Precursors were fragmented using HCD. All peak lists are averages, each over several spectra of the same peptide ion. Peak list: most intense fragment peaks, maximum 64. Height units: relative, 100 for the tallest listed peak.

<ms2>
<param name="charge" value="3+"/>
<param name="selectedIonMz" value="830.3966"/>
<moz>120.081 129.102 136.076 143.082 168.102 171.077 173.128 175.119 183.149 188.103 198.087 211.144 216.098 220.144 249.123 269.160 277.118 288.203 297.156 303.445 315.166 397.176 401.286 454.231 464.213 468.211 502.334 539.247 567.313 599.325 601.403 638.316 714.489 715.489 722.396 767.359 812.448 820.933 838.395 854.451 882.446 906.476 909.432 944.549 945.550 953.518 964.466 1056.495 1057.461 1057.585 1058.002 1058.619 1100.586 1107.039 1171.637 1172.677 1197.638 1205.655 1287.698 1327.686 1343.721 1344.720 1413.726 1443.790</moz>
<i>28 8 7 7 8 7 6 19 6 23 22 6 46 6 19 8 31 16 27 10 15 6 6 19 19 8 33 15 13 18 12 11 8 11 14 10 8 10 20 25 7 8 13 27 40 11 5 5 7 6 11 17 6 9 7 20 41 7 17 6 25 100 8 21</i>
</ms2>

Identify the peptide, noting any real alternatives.
  FEVGEGIEKVETDFAAEVAAMSK(diox) [99%]

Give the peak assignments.
Imm-F	120.081
a2	249.123
b2	277.118
y3	397.176
y4	468.211
y5	539.247
y6	638.316
y7	767.359
y8	838.395
y9	909.432
y18²⁺	964.466
y10	1056.495
y21²⁺	1107.039

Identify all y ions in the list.
y3, y4, y5, y6, y7, y8, y9, y10, y18 and y21.

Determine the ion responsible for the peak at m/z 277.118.
m/z 277.118 is due to b2, that is, the first 2 residues (FE), charge 1+.